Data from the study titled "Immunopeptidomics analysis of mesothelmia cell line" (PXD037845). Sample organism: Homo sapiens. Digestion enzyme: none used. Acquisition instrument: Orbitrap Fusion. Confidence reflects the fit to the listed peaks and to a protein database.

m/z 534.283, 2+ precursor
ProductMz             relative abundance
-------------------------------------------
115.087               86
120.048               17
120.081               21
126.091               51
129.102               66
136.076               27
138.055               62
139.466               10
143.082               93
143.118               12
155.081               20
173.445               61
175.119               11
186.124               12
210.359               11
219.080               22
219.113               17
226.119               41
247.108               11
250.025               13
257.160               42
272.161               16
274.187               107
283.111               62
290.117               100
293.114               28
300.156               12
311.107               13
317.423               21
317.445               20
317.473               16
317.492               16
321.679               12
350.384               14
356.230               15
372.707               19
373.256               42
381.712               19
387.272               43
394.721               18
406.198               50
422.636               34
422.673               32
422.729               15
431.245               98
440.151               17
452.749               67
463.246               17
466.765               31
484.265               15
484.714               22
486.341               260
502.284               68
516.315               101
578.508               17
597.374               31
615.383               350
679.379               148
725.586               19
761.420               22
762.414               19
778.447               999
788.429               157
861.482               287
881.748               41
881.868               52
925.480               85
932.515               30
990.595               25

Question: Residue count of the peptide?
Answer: It has 9 residues.

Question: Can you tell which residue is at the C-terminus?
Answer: Residue: valine (V).

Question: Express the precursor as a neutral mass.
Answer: 1066.551 Da, from (m/z − 1.00728) × 2.

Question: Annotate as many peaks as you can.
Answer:
* 115.087 = a2+
* 136.076 = imm. Y
* 143.082 = b2+
* 219.080 = int. AM(+15.99)
* 226.119 = b3-CH4SO+
* 257.160 = y2-NH3+
* 274.187 = y2+
* 283.111 = int. M(+15.99)Y-CO
* 290.117 = b3+
* 293.114 = int. YE
* 311.107 = int. M(+15.99)Y
* 356.230 = y3-NH3+
* 373.256 = y3+
* 406.198 = int. YEL
* 431.245 = y7-CH4SO++
* 440.151 = int. M(+15.99)YE
* 463.246 = y7++
* 486.341 = y4+
* 502.284 = precursor-CH4SO++
* 597.374 = y5-H2O+
* 615.383 = y5+
* 761.420 = y6-NH3+
* 778.447 = y6+
* 861.482 = y7-CH4SO+
* 925.480 = y7+
* 932.515 = y8-CH4SO+

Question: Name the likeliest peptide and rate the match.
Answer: AAM(+15.99)YELVRV (0.99)

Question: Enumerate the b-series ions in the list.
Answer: b2 and b3.

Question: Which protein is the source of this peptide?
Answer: V-type proton ATPase catalytic subunit A (ATP6V1A, P38606), residues 37 to 45.

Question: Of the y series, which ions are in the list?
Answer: y2, y3, y4, y5, y6 and y7.